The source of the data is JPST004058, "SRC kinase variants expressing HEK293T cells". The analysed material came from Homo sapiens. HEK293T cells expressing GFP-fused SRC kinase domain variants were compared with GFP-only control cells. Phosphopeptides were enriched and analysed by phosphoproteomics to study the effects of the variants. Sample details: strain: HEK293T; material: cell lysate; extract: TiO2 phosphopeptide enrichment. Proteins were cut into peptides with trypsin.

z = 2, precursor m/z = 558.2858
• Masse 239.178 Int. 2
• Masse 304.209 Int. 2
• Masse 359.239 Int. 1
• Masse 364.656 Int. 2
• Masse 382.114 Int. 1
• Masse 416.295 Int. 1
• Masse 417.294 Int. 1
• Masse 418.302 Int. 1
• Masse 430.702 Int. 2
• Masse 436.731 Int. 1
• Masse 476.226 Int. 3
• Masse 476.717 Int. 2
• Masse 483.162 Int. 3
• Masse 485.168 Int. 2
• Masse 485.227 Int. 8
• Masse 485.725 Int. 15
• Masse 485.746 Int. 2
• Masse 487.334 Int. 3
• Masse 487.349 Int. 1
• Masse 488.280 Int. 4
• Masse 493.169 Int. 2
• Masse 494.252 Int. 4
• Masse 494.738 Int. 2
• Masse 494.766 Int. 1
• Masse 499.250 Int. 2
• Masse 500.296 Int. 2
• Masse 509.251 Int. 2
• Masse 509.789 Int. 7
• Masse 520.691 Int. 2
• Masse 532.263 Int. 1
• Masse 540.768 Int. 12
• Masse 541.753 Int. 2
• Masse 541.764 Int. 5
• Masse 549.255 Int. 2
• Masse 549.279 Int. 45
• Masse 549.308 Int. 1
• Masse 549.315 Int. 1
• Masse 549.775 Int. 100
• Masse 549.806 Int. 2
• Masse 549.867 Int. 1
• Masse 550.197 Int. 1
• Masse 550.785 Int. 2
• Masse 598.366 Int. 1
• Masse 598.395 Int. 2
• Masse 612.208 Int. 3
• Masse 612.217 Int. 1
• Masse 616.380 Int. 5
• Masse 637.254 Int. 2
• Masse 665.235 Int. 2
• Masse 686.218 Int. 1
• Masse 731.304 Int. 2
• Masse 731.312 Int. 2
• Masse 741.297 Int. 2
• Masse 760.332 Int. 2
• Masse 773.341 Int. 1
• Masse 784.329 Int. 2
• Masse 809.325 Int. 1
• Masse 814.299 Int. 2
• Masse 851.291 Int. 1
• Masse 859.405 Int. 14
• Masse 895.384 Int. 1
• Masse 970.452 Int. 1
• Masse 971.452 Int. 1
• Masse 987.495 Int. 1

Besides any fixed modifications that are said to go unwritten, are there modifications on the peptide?
Yes, this peptide has phosphorylation on Y3.

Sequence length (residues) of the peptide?
8 amino acid residues.

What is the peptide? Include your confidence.
- QKY[+79.9663]EALRK (confidence 0.99)

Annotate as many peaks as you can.
y3 at 416.295, b7-H2O++ at 476.226, b7-NH3++ at 476.717, b3-NH3 at 483.162, b7++ at 485.227, y7-NH3++ at 485.746, y4 at 487.334, y7++ at 494.252, parent-H2O++ at 549.279, parent-NH3++ at 549.775, y5-H2O at 598.366, b4-NH3 at 612.208, y5 at 616.380, y6 at 859.405, y7 at 987.495